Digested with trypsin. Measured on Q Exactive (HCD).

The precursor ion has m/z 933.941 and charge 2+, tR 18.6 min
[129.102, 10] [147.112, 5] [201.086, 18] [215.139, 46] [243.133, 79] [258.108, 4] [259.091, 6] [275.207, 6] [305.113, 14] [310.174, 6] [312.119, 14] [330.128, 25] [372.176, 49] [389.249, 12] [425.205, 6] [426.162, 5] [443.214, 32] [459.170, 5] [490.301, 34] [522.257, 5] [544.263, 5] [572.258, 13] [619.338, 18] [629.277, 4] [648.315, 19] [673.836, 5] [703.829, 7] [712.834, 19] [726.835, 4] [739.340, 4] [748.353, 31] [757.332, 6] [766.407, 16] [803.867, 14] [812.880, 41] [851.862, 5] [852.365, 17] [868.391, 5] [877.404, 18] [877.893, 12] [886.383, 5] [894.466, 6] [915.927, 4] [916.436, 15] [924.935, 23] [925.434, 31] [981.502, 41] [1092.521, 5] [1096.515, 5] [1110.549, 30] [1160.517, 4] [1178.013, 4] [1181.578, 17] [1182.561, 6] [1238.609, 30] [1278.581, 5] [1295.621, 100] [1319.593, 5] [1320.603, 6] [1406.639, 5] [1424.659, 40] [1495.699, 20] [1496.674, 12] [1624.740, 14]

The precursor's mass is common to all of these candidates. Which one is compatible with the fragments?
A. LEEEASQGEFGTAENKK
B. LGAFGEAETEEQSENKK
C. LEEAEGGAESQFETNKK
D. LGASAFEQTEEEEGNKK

The answer is LEEAEGGAESQFETNKK, option C. Matched b and y ions per candidate: 14 for A, 5 for B, 27 for C and 5 for D.

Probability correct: 99%
Fragment assignments: 129.10 y1-H2O; 147.11 y1; 201.09 internal-EA; 215.14 a2; 243.13 b2; 258.11 internal-AEG; 259.09 internal-EE; 275.21 y2; 312.12 internal-EEA-H2O; 330.13 internal-EEA; 372.18 b3; 389.25 y3; 425.21 b4-H2O; 443.21 b4; 459.17 internal-EEAE; 490.30 y4; 544.26 a5; 572.26 b5; 619.34 y5; 629.28 b6; 648.32 y12^2+; 703.83 y13-H2O^2+; 712.83 y13^2+; 748.35 y14^2+; 757.33 b8; 766.41 y6; 803.87 y15-H2O^2+; 812.88 y15^2+; 852.37 b16-NH3^2+; 868.39 y16-H2O^2+; 877.40 y16^2+; 886.38 b9; 894.47 y7; 924.94 prec-H2O^2+; 925.43 prec-NH3^2+; 981.50 y8; 1092.52 y9-H2O; 1110.55 y9; 1181.58 y10; 1238.61 y11; 1278.58 y12-NH3; 1295.62 y12; 1406.64 y13-H2O; 1424.66 y13; 1495.70 y14; 1624.74 y15